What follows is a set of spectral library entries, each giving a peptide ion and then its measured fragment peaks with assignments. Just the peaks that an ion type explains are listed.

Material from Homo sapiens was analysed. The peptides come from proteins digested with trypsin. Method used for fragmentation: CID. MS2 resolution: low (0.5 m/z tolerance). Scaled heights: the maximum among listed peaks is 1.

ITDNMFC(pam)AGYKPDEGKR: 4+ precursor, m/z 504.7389
215.2 0.06 b2
525.5 0.24 y9^2
561.0 0.30 y10^2
575.3 0.06 b5
601.7 1.00 y15^3
635.3 0.50 y16^3
648.2 0.23 y11^2
721.7 0.14 y12^2
Match probability: 85%